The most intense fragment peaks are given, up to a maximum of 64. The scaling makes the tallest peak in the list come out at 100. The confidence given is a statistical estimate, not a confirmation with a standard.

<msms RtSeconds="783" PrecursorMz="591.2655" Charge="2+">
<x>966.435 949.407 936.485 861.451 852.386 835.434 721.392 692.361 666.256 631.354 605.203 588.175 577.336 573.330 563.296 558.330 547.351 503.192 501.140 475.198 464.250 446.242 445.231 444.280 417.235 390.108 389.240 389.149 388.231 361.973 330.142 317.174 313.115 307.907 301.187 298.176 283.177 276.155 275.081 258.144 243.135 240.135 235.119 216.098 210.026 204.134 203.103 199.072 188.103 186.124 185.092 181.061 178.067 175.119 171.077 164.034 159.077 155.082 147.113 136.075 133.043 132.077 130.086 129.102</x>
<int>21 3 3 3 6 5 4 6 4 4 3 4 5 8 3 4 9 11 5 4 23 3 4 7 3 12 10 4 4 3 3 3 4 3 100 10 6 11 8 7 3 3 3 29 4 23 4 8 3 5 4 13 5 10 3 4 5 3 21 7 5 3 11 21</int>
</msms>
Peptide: SQNC[+57.0215]DIYPGK
Posterior probability: 99%
Competing matches: -
PTMs: carbamidomethylation on C4 | Molecular formula: C49H76N14O18S | Calculated monoisotopic mass: 1180.5183 Da | Cleavages seen: 8 of 9 | Source protein: Kininogen-1 (KNG1, P01042) | Position in protein: 245-254 | Taxon: Homo sapiens | Observed mass: 1180.516 Da
Peak identities: 129.102 y1-H2O+; 130.086 y1-NH3+; 133.043 imm(C(cam)); 136.075 imm(Y); 147.113 y1+; 155.082 internal PG; 186.124 y2-H2O+; 188.103 a2+; 199.072 b2-NH3+; 204.134 y2+; 216.098 b2+; 275.081 internal NC[+57.0215]; 283.177 y3-H2O+; 301.187 y3+; 313.115 b3-NH3+; 330.142 b3+; 389.149 internal C[+57.0215]DI; 390.108 internal NC[+57.0215]D; 446.242 y4-H2O+; 464.250 y4+; 503.192 internal NC[+57.0215]DI; 577.336 y5+; 588.175 b5-NH3+; 605.203 b5+; 692.361 y6+; 852.386 y7+; 949.407 y8-NH3+; 966.435 y8+

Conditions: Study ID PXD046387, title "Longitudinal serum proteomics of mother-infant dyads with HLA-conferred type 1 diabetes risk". Species: Homo sapiens. The sample: material: serum; clinical group: HLA-conferred type 1 diabetes risk; time: time of delivery. The digestion used trypsin. Data were collected with HCD fragmentation on Q Exactive HF.